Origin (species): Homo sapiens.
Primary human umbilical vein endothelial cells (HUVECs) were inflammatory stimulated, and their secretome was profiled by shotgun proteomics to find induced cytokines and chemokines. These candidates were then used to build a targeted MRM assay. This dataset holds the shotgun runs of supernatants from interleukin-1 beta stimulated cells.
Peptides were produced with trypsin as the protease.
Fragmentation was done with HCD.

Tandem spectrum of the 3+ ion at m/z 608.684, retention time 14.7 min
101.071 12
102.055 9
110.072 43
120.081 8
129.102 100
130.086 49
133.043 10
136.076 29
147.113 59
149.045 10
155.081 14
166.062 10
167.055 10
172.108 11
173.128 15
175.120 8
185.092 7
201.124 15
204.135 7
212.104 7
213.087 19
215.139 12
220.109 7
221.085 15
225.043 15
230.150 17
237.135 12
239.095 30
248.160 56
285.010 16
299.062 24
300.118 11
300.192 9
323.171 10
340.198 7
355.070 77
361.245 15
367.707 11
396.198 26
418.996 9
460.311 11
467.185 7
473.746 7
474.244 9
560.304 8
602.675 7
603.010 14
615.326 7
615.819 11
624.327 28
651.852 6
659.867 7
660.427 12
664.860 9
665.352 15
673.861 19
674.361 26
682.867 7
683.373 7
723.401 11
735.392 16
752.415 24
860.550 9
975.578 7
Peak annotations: y1 +K (147.113), y2 +T (248.160), y3 +I (361.245), y4 +V (460.311), y6 +TV (660.427), y8 +SI (860.550), y9 +D (975.578), b6 (624.327), b7 +K (752.415), b13^2 (682.867), y1-18 (129.102), y1-17 (130.086), y2-18 (230.150), b4-17 (396.198), b7-17 (735.392), b7-18^2 (367.707), b9-18^2 (473.746), b9-17^2 (474.244), b13-18^2 (673.861), b13-17^2 (674.361), b14-18^2 (723.401), a1 (101.071), a2 (172.108), prec-18^3 (602.675), prec-17^3 (603.010), int. SI-28 (173.128), int. PD-28 (185.092), int. SI (201.124), int. PN (212.104), int. PD (213.087), int. IT (215.139), int. PDS (300.118), int. TVV (300.192), int. PNK (340.198), b13^2 isotope (683.373)
Rank 1: QAGRPNKPDSITVVITK, probability 99%
Modifications: none
Formula: C79H138N24O25
Theoretical neutral mass: 1823.0265 Da
Share of listed intensity explained: 60%
Protein: Tumor necrosis factor ligand superfamily member 15 (TNFSF15, O95150)
Protein's organism: Homo sapiens
Precursor neutral mass: 1823.030 Da